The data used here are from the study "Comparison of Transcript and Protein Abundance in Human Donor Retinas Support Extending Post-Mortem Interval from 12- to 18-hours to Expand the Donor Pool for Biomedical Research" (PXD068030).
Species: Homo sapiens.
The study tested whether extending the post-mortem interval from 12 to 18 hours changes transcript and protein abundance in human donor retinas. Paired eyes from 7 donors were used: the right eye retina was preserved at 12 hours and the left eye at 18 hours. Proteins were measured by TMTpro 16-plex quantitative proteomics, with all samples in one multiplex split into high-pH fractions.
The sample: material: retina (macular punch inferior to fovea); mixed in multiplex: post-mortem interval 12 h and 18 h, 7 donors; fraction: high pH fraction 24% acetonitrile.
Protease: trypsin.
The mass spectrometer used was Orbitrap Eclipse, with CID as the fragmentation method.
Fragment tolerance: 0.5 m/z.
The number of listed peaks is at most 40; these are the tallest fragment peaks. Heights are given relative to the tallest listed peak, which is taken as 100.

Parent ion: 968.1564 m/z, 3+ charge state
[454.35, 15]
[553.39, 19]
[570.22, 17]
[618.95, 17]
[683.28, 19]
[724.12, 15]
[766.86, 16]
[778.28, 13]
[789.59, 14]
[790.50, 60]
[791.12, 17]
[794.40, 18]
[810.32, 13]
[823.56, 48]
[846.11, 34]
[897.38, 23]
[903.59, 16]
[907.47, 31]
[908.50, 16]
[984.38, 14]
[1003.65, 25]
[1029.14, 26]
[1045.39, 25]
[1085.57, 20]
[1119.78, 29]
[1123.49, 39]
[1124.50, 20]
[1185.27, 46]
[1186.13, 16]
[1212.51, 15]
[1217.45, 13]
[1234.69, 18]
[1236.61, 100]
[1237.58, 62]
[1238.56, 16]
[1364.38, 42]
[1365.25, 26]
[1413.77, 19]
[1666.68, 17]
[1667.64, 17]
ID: (tmtpro)-FEVNISELPDEIDISSYIEQ(deam)TR
ID confidence: 25%
Runners-up: (tmtpro)-FEVNISELPDEIDISSYIEQTR(cit) [15%]; something unlisted [60%]
Interpreted peaks, assuming the first: {"b5^2": 454.35, "b8^2": 618.95, "b11^2": 789.59, "b4": 794.40, "y6": 810.32, "b12^2": 846.11, "y7": 897.38, "b13^2": 903.59, "b5": 907.47, "b5 M+1": 908.50, "y8": 984.38, "b15^2": 1003.65, "b17-H2O^2": 1119.78, "b7": 1123.49, "b7 M+1": 1124.50, "b18^2": 1185.27, "y10": 1212.51, "b8": 1236.61, "b8 M+1": 1237.58, "b21^2": 1364.38, "y14": 1666.68, "y14 M+1": 1667.64}